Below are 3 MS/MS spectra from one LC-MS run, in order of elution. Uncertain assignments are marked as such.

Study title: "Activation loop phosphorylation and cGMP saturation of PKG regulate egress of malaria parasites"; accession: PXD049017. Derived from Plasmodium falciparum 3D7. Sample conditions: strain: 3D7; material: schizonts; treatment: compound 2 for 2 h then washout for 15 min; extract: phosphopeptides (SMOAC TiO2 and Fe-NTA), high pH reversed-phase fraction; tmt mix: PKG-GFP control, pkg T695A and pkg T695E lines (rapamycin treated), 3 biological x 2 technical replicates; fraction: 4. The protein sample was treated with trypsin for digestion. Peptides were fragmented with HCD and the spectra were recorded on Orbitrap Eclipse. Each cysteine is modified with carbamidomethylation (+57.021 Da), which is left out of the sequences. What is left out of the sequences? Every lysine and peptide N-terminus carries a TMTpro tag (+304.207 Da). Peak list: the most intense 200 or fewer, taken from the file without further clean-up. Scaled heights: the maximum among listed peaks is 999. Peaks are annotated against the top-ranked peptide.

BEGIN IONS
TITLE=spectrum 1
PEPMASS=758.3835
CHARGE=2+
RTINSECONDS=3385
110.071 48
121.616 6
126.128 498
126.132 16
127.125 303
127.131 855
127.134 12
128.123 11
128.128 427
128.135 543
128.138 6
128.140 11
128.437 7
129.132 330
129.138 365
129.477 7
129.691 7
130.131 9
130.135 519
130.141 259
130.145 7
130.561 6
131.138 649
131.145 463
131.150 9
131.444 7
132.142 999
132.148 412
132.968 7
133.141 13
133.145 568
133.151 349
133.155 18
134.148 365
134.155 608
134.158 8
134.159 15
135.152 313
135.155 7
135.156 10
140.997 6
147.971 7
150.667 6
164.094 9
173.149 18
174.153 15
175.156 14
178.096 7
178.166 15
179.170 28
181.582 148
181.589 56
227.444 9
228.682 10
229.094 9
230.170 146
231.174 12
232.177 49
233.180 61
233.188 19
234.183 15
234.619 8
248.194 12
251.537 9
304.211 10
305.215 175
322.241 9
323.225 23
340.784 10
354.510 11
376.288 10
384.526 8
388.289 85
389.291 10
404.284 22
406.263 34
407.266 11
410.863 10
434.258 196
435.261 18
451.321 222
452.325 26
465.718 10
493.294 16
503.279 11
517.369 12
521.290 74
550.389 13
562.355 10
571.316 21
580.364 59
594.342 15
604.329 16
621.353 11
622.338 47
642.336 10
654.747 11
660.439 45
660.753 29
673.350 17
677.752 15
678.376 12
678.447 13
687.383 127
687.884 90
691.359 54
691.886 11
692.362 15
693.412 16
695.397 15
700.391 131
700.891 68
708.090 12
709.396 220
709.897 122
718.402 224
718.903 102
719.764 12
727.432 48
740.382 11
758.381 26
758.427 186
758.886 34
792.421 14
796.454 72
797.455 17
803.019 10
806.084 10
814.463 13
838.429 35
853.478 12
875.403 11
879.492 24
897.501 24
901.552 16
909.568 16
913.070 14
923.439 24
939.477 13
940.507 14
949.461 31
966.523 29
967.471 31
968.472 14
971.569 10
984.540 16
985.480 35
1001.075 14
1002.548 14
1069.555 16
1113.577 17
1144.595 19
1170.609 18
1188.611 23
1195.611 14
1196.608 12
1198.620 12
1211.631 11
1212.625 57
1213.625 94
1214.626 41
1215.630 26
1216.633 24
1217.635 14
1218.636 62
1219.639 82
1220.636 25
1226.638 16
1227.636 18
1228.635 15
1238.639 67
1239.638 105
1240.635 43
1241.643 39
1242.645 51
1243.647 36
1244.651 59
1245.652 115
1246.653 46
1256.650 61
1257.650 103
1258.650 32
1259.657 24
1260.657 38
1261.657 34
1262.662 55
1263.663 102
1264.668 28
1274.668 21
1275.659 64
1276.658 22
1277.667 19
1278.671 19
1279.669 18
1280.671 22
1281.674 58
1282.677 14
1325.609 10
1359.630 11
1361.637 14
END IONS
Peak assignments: 451.321 -> y1, 580.364 -> y2, 727.432 -> y3, 434.258 -> b1, 521.290 -> b2, 622.338 -> b3, 562.355 -> y2-H2O, 796.454 -> y4-H3PO4, 897.501 -> y5-H3PO4, 984.540 -> y6-H3PO4, 503.279 -> b2-H2O, 604.329 -> b3-H2O, 691.359 -> b4-H3PO4, 838.429 -> b5-H3PO4, 967.471 -> b6-H3PO4, 406.263 -> a1, 493.294 -> a2, 594.342 -> a3, 709.396 -> parent-H3PO4^2, 758.381 -> parent^2, 305.215 -> whole tag, 126.128 -> reporter ion, 126.132 -> reporter ion, 127.125 -> reporter ion, 127.131 -> reporter ion, 127.134 -> reporter ion, 128.123 -> reporter ion, 128.128 -> reporter ion, 128.135 -> reporter ion, 128.138 -> reporter ion, 128.140 -> reporter ion, 129.132 -> reporter ion, 129.138 -> reporter ion, 130.131 -> reporter ion, 130.135 -> reporter ion, 130.141 -> reporter ion, 130.145 -> reporter ion, 131.138 -> reporter ion, 131.145 -> reporter ion, 131.150 -> reporter ion, 132.142 -> reporter ion, 132.148 -> reporter ion, 133.141 -> reporter ion, 133.145 -> reporter ion, 133.151 -> reporter ion, 133.155 -> reporter ion, 134.148 -> reporter ion, 134.155 -> reporter ion, 134.158 -> reporter ion, 134.159 -> reporter ion, 135.152 -> reporter ion, 135.155 -> reporter ion, 135.156 -> reporter ion, 407.266 -> a1 13C, 435.261 -> b1 13C, 452.325 -> y1 13C, 692.362 -> b4-H3PO4 13C, 709.897 -> parent-H3PO4^2 13C, 758.886 -> parent^2 13C, 797.455 -> y4-H3PO4 13C, 968.472 -> b6-H3PO4 13C
Candidates, best first:
* ESTS[Phospho]FEK - 95%
Modifications: phosphorylation on S4; Calculated mass: 1514.7515 Da

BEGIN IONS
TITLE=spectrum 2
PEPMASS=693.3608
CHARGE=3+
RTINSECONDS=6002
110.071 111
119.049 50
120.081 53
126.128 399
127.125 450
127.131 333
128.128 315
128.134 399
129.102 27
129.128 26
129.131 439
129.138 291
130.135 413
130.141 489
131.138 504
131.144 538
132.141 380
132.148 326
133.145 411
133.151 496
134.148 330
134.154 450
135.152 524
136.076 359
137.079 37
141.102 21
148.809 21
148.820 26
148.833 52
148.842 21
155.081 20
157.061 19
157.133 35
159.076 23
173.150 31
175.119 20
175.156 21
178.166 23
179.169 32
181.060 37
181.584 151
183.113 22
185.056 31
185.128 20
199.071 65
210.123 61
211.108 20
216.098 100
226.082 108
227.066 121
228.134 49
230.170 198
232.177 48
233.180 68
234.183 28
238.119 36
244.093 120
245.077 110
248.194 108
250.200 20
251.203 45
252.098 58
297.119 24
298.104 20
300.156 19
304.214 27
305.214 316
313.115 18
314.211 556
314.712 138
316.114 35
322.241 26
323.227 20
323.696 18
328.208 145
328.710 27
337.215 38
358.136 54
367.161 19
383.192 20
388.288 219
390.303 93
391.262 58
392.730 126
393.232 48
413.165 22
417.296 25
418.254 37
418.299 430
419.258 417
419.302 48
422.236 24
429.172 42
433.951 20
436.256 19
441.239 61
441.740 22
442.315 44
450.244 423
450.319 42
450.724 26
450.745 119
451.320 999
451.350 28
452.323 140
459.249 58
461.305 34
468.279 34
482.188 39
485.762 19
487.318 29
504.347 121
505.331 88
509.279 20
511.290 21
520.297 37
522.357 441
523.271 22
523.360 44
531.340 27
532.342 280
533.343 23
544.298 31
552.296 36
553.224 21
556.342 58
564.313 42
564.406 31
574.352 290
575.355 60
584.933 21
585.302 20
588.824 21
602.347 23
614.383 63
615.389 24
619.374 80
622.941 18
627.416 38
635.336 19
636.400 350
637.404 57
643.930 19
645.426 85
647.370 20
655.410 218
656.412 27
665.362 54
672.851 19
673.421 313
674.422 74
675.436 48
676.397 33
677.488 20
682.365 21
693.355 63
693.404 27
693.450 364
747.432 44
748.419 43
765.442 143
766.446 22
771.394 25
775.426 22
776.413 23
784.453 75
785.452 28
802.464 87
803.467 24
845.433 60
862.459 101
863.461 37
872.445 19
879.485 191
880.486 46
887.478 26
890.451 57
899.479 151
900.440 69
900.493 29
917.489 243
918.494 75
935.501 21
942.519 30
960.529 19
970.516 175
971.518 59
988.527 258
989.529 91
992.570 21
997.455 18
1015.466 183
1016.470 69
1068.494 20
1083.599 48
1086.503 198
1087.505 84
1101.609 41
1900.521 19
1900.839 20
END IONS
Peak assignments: 451.320 -> y1, 522.357 -> y2, 636.400 -> y3, 765.442 -> y4, 879.485 -> y5, 992.570 -> y6, 418.299 -> b1, 505.331 -> b2, 771.394 -> b4, 900.440 -> b5, 1015.466 -> b6, 1086.503 -> b7, 504.347 -> y2-H2O, 619.374 -> y3-NH3, 747.432 -> y4-H2O, 748.419 -> y4-NH3, 862.459 -> y5-NH3, 487.318 -> b2-H2O, 574.352 -> b3-H3PO4, 673.421 -> b4-H3PO4, 802.464 -> b5-H3PO4, 917.489 -> b6-H3PO4, 997.455 -> b6-H2O, 988.527 -> b7-H3PO4, 1068.494 -> b7-H2O, 1101.609 -> b8-H3PO4, 390.303 -> a1, 872.445 -> a5, 157.133 -> internal-AI-CO, 185.128 -> internal-AI, 216.098 -> internal-NE-CO, 226.082 -> internal-NE-H2O, 227.066 -> internal-ED-H2O, 228.134 -> internal-IN, 244.093 -> internal-NE, 245.077 -> internal-ED, 298.104 -> internal-EDA-H2O, 300.156 -> internal-DAI, 316.114 -> internal-EDA, 358.136 -> internal-NEN, 429.172 -> internal-NENA, 305.214 -> whole tag, 126.128 -> reporter ion, 127.125 -> reporter ion, 127.131 -> reporter ion, 128.128 -> reporter ion, 128.134 -> reporter ion, 129.128 -> reporter ion, 129.131 -> reporter ion, 129.138 -> reporter ion, 130.135 -> reporter ion, 130.141 -> reporter ion, 131.138 -> reporter ion, 131.144 -> reporter ion, 132.141 -> reporter ion, 132.148 -> reporter ion, 133.145 -> reporter ion, 133.151 -> reporter ion, 134.148 -> reporter ion, 134.154 -> reporter ion, 135.152 -> reporter ion, 419.302 -> b1 13C, 452.323 -> y1 13C, 523.360 -> y2 13C, 575.355 -> b3-H3PO4 13C, 637.404 -> y3 13C, 674.422 -> b4-H3PO4 13C, 766.446 -> y4 13C, 803.467 -> b5-H3PO4 13C, 863.461 -> y5-NH3 13C, 880.486 -> y5 13C, 918.494 -> b6-H3PO4 13C, 989.529 -> b7-H3PO4 13C, 1016.470 -> b6 13C, 1087.505 -> b7 13C
Candidates, best first:
* LSS[Phospho]VEDAINENAK - 95%
Modifications: phosphorylation on S3; Calculated mass: 2077.0590 Da

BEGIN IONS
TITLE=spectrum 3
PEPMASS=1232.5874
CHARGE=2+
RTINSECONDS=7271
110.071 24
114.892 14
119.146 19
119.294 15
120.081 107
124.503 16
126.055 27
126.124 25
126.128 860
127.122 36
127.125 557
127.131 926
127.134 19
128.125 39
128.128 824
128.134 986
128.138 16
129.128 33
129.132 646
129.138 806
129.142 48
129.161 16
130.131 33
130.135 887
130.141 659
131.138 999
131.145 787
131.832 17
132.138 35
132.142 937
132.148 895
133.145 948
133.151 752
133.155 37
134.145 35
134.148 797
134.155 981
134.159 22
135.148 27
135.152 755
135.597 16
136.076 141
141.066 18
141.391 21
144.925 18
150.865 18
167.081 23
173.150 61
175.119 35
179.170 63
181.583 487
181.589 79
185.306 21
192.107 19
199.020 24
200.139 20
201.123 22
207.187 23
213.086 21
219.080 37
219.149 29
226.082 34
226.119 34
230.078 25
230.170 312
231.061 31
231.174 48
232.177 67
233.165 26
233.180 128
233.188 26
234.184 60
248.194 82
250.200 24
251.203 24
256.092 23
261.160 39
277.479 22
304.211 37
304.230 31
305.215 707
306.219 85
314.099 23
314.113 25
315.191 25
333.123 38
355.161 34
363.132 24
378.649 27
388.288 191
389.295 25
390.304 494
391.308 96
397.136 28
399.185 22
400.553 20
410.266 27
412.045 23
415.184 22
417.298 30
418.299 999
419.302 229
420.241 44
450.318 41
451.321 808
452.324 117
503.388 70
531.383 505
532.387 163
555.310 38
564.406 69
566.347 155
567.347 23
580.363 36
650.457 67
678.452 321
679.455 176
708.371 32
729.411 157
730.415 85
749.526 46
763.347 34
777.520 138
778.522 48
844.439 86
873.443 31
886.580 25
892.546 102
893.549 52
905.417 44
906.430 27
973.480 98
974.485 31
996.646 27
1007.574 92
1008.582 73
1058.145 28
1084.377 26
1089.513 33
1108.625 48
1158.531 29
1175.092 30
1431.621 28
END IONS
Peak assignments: 451.321 -> y1, 566.347 -> y2, 729.411 -> y3, 844.439 -> y4, 973.480 -> y5, 418.299 -> b1, 531.383 -> b2, 678.452 -> b3, 777.520 -> b4, 892.546 -> b5, 1007.574 -> b6, 1108.625 -> b7, 390.304 -> a1, 503.388 -> a2, 650.457 -> a3, 749.526 -> a4, 231.061 -> internal-DD, 233.165 -> internal-IF-CO, 261.160 -> internal-IF, 120.081 -> F immonium, 136.076 -> Y immonium, 305.215 -> whole tag, 126.124 -> reporter ion, 126.128 -> reporter ion, 127.122 -> reporter ion, 127.125 -> reporter ion, 127.131 -> reporter ion, 127.134 -> reporter ion, 128.125 -> reporter ion, 128.128 -> reporter ion, 128.134 -> reporter ion, 128.138 -> reporter ion, 129.128 -> reporter ion, 129.132 -> reporter ion, 129.138 -> reporter ion, 129.142 -> reporter ion, 130.131 -> reporter ion, 130.135 -> reporter ion, 130.141 -> reporter ion, 131.138 -> reporter ion, 131.145 -> reporter ion, 132.138 -> reporter ion, 132.142 -> reporter ion, 132.148 -> reporter ion, 133.145 -> reporter ion, 133.151 -> reporter ion, 133.155 -> reporter ion, 134.145 -> reporter ion, 134.148 -> reporter ion, 134.155 -> reporter ion, 134.159 -> reporter ion, 135.148 -> reporter ion, 135.152 -> reporter ion, 306.219 -> whole tag 13C, 391.308 -> a1 13C, 419.302 -> b1 13C, 452.324 -> y1 13C, 532.387 -> b2 13C, 567.347 -> y2 13C, 679.455 -> b3 13C, 730.415 -> y3 13C, 778.522 -> b4 13C, 893.549 -> b5 13C, 974.485 -> y5 13C, 1008.582 -> b6 13C
Candidates, best first:
* IIFVDDTTS[Phospho]DEDYDK - 75%
* IIFVDDTT[Phospho]SDEDYDK - 20%